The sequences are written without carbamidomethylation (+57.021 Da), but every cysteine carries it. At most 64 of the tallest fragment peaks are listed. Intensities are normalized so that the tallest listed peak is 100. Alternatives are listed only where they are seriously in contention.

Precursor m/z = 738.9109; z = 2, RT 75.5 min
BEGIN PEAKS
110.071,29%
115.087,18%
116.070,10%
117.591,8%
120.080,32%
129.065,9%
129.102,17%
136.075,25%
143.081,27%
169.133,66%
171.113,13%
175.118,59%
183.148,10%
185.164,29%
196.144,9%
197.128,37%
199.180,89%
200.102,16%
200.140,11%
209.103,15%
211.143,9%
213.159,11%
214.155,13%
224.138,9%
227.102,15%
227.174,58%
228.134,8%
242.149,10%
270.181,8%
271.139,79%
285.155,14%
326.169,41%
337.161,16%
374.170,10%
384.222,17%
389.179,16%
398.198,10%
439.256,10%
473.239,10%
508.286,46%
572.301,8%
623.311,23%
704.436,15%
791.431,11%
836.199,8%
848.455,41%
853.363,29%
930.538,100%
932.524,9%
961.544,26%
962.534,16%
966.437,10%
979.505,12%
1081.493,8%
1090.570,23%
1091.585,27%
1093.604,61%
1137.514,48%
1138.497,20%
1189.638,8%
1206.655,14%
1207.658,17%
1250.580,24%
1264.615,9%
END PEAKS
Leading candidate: AAQIYPEFVVIAR (99%)
Mods: none | Elemental formula: C70H109N17O18 | Monoisotopic mass: 1475.8136 Da | Error: -4.3 ppm | Explained intensity: 31% | From protein: Phosphoenolpyruvate mutase (pepM, A0A0K2G853) | Protein positions: 144-156 | Species: Nitrospira moscoviensis | Precursor neutral mass: 1475.807 Da
Peaks accounted for:
BEGIN PEAKS
110.071,29% = none
115.087,18% = a2
116.070,10% = none
117.591,8% = none
120.080,32% = Imm-F
129.065,9% = none
129.102,17% = none
136.075,25% = Imm-Y
143.081,27% = b2
169.133,66% = none
171.113,13% = none
175.118,59% = y1
183.148,10% = none
185.164,29% = none
196.144,9% = none
197.128,37% = none
199.180,89% = none
200.102,16% = none
200.140,11% = none
209.103,15% = none
211.143,9% = none
213.159,11% = none
214.155,13% = none
224.138,9% = none
227.102,15% = none
227.174,58% = none
228.134,8% = none
242.149,10% = none
270.181,8% = none
271.139,79% = b3
285.155,14% = none
326.169,41% = none
337.161,16% = none
374.170,10% = internal PEF
384.222,17% = b4
389.179,16% = none
398.198,10% = none
439.256,10% = none
473.239,10% = internal PEFV
508.286,46% = none
572.301,8% = internal PEFVV
623.311,23% = none
704.436,15% = y6
791.431,11% = none
836.199,8% = none
848.455,41% = none
853.363,29% = none
930.538,100% = y8
932.524,9% = none
961.544,26% = none
962.534,16% = none
966.437,10% = none
979.505,12% = none
1081.493,8% = none
1090.570,23% = none
1091.585,27% = none
1093.604,61% = y9
1137.514,48% = none
1138.497,20% = none
1189.638,8% = none
1206.655,14% = none
1207.658,17% = none
1250.580,24% = none
1264.615,9% = none
END PEAKS
Likely interfering peptide: LIIGNLDDDGYLR (2+), giving 227.174 = b2, 508.286 = y4, 623.311 = y5, 853.363 = y7, 1137.514 = y10

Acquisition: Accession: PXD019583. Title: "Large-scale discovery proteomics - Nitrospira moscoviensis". The origin of the sample is Nitrospira moscoviensis. Conditions of this sample: run type: fraction series; strain: M-1; genome: NZ_CP011801.1; material: cells; medium: NOB mineral salts medium with nitrite; setting: membrane bioreactor, steady state; extract: soluble protein fraction, high pH reversed-phase fractionated; fraction: high pH fraction 8. The proteins had been digested by trypsin. The mass spectrometer used for acquisition was Q Exactive.